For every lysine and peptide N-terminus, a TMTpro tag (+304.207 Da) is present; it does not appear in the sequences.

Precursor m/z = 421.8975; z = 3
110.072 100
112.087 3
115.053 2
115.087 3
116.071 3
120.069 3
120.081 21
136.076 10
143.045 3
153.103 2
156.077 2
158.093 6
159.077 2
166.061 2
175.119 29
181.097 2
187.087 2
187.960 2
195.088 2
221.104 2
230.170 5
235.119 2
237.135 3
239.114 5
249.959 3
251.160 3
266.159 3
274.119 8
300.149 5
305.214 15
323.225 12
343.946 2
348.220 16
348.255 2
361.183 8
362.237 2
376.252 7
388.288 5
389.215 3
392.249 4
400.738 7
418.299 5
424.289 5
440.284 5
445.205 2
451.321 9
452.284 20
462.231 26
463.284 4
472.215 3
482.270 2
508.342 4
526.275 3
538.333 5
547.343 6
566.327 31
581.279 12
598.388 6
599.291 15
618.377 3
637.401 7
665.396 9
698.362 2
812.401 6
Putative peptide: FNVHTGER - 0.99
Elemental formula: C49[13C]7H87N15[15N]2O16 | Calculated monoisotopic mass: 1262.6692 Da | Precursor error: +1.1 ppm | Explained intensity: 66% | Backbone bonds with an ion: 6 of 7 | Species: Homo sapiens | Neutral mass: 1262.671 Da
Peak identities: 110.072 [immonium H] | 112.087 [immonium R-NH3] | 120.081 [immonium F] | 158.093 [y1-NH3] | 159.077 [internal-TG] | 175.119 [y1] | 181.097 [y3(2+)] | 221.104 [internal-HT-H2O] | 237.135 [internal-VH] | 239.114 [internal-HT] | 300.149 [y5(2+)] | 305.214 [tag ion] | 361.183 [y3] | 424.289 [a1] | 445.205 [y4-NH3] | 452.284 [b1] | 462.231 [y4] | 538.333 [a2] | 566.327 [b2] | 581.279 [y5-H2O] | 599.291 [y5] | 637.401 [a3] | 665.396 [b3] | 698.362 [y6] | 812.401 [y7]

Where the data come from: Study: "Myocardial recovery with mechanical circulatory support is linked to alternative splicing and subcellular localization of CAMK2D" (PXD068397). The sample analysed here came from Homo sapiens. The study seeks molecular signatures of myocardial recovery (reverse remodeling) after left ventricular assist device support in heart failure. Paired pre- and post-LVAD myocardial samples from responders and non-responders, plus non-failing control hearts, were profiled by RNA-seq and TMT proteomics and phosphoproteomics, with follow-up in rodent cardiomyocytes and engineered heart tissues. Proteins were digested with trypsin. Data acquired on Q Exactive HF-X. These are deconvoluted peaks, so an ion of higher charge, the precursor included, can appear at its 1+ m/z.